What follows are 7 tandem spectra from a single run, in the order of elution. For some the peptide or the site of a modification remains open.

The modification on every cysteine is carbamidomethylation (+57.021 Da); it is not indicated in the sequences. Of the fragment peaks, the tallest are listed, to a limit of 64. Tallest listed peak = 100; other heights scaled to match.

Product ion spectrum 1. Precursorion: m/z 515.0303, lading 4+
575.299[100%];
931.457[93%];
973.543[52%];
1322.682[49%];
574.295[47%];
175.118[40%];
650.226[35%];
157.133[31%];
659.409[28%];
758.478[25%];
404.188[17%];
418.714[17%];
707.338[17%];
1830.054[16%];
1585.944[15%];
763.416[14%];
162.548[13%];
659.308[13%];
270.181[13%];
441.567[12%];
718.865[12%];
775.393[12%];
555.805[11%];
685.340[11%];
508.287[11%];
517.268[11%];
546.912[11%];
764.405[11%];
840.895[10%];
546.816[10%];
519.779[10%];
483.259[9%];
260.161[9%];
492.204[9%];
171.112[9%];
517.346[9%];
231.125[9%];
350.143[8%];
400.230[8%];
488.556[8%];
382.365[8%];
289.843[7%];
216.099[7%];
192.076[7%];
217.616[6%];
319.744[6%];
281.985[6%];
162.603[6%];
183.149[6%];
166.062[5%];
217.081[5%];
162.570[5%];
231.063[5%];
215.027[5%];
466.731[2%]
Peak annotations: y8 973.543, y11 1322.682, y6 763.416, y11(3+) 441.567, y12(2+) 718.865, y9(2+) 555.805, b4 508.287, y13(3+) 517.268, y4 517.346
First choice: KHLEINPDHPIMDTLRK - very likely

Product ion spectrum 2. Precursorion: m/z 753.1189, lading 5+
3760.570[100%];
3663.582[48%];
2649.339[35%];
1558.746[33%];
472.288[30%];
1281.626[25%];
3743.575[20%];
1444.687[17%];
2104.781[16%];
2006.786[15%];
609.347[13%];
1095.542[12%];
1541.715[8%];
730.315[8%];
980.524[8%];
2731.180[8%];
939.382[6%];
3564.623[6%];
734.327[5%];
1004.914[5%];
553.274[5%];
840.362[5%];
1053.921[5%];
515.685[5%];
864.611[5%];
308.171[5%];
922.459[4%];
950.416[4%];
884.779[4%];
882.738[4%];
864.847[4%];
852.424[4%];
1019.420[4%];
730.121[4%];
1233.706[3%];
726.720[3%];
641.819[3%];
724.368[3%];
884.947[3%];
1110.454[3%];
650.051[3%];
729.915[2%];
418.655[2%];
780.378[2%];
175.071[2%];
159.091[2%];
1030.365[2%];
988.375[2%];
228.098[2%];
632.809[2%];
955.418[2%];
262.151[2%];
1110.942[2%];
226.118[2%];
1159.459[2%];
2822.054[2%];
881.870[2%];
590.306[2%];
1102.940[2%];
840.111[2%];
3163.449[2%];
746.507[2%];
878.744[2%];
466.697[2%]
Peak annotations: y12 1558.746, y4 472.288, y10 1281.626, y11 1444.687, b18 2104.781, b18-98 2006.786, y5 609.347, y9 1095.542, y12-17 1541.715, y8 980.524, b17-98(2+) 939.382, y13(3+) 553.274, b9(2+) 515.685, b3 308.171, y7 852.424, b10-98 1019.420, y6 724.368, b20-98(2+) 1110.454, Imm-W 159.091, b9 1030.365, b17(2+) 988.375, y10-17(2+) 632.809, y2 262.151, b20(2+) 1159.459, b16-98(2+) 881.870, b9-98(2+) 466.697
First choice: IGHHS[Phospho]TSDDSS[Phospho]AYRSVDEVNYWDKQDHPISR - long shot; or IGHHS[Phospho]TSDDSSAYRS[Phospho]VDEVNYWDKQDHPISR - long shot; or IGHHSTS[Phospho]DDSS[Phospho]AYRSVDEVNYWDKQDHPISR - long shot; or IGHHSTS[Phospho]DDSSAYRS[Phospho]VDEVNYWDKQDHPISR - long shot
The site of the modification is ambiguous.

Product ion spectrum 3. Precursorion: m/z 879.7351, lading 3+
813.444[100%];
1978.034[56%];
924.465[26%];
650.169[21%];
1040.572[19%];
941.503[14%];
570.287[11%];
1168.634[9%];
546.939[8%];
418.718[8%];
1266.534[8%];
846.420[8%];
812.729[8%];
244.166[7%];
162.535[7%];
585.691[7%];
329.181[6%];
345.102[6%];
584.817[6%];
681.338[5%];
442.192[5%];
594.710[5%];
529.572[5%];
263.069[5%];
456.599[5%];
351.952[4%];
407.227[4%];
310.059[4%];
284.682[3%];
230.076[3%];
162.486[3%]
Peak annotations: y7 813.444, y8-17 924.465, y9 1040.572, y8 941.503, internal PTENK 570.287, y10 1168.634, y2 244.166, internal SIQ 329.181, b3 345.102, y10(2+) 584.817, internal PTEN 442.192, internal DM[Oxidation] 263.069, y7(2+) 407.227, b2 230.076
First choice: DNDM[Oxidation]S[Phospho]PSNNVVSIQVQPTENKPK - toss-up; or DNDM[Oxidation]SPS[Phospho]NNVVSIQVQPTENKPK - long shot; or DNDM[Oxidation]SPSNNVVS[Phospho]IQVQPTENKPK - long shot
The site of the modification is ambiguous.

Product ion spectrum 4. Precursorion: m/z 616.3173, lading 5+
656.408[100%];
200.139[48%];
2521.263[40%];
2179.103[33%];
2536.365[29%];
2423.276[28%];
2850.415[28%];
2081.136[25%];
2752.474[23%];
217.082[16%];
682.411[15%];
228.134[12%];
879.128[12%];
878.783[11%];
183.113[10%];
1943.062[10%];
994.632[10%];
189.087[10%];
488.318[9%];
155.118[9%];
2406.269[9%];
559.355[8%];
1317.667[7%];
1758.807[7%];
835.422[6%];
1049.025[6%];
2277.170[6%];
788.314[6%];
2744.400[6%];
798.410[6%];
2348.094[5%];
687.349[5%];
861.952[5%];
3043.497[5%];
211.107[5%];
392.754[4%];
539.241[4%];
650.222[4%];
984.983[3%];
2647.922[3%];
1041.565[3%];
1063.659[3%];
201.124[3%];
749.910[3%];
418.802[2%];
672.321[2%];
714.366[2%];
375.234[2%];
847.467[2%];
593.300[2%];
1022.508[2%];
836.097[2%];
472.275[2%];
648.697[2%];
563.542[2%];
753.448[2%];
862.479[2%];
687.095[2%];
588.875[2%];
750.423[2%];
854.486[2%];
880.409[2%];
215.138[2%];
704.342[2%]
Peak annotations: y6 656.408, a2 200.139, y22 2521.263, y19 2179.103, y23-98 2536.365, y22-98 2423.276, y25 2850.415, y19-98 2081.136, y25-98 2752.474, internal SE 217.082, b2 228.134, y23(3+) 878.783, internal LS-18 183.113, y9 994.632, internal SE-28 189.087, y4 488.318, y5 559.355, y23(2+) 1317.667, y15(2+) 861.952, b2-17 211.107, y7(2+) 392.754, y10-98 1063.659, internal LS 201.124, y13(2+) 749.910, y3 375.234, y11-98(2+) 588.875
First choice: NLSEIENVHGYVSHSHIS[Phospho]PLKPALVTR - near certain

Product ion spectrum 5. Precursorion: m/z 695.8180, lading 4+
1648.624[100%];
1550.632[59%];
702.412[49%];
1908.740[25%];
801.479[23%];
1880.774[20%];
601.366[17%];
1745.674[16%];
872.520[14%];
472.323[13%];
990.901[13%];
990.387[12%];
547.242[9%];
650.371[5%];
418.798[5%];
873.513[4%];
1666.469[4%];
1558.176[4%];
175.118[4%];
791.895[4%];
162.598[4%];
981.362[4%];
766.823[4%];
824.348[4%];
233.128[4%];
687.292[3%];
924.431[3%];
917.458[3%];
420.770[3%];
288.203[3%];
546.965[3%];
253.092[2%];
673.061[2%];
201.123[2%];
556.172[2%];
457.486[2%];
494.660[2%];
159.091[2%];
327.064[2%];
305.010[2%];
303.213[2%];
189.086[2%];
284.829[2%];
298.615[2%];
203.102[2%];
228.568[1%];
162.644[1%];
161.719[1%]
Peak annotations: b13 1648.624, b13-98 1550.632, y6 702.412, b15 1908.740, y7 801.479, y5 601.366, b14 1745.674, y8 872.520, y4 472.323, b16(2+) 990.387, y1 175.118, b14-98(2+) 824.348, b11(2+) 687.292, b7 924.431, y2 288.203, internal VT 201.123
First choice: GYFEDRRPS[Phospho]ANCDPYAVTEALIR - very likely

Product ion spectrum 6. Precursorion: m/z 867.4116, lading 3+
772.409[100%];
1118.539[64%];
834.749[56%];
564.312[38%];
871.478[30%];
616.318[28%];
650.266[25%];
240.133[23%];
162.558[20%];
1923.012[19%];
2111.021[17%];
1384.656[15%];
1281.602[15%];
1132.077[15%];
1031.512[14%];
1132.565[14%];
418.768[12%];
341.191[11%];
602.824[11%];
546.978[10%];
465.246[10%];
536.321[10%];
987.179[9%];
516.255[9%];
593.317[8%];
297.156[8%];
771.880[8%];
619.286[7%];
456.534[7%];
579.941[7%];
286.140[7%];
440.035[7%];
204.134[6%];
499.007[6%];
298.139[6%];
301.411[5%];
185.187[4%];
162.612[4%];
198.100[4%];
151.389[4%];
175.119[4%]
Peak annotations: y7 772.409, y10 1118.539, parent-98(3+) 834.749, b6-98 564.312, y8 871.478, y5 616.318, b2-98 240.133, y11 1281.602, y9 1031.512, y3 341.191, b5-98 465.246, y9(2+) 516.255, b3-98 297.156, internal GID 286.140, y2 204.134
First choice: [Acetyl]-S[Phospho]KGPAVGIDLGTTYSCVGVFQHGK - very likely

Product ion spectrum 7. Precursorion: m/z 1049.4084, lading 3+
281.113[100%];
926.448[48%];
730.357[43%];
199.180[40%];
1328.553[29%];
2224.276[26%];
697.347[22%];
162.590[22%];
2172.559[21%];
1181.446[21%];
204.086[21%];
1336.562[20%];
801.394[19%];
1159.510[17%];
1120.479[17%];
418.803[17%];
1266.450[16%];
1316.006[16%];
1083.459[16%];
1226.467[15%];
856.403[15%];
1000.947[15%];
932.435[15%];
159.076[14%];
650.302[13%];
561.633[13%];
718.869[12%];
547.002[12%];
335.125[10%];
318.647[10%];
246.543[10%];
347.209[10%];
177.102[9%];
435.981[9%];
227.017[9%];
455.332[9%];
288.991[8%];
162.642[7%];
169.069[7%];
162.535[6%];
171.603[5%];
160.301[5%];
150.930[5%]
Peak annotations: y2 281.113, b10 926.448, b23-17(2+) 1266.450, y21-98(2+) 1226.467, b2 159.076
First choice: SAAPAAKEEAPKEES[Phospho]EES[Phospho]DEDMGFGLFD - toss-up

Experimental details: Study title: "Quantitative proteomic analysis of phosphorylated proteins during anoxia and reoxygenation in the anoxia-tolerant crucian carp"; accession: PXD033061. Taxon: Carassius carassius. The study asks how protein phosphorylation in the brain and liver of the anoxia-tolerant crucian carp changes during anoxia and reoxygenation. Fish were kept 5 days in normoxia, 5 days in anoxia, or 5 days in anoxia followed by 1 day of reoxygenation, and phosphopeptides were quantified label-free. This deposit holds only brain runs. Brain tissue lysed, acetone-precipitated, reduced, alkylated and trypsin-digested; phosphopeptides enriched on TiO2; nano-LC C18 50 cm, 180 min gradient; Q Exactive data-dependent top-10 HCD, label-free quantitation. The sample: material: brain; extract: phosphopeptides (TiO2 enrichment). The enzyme used for digestion was trypsin. The mass spectrometer used for acquisition was Q Exactive.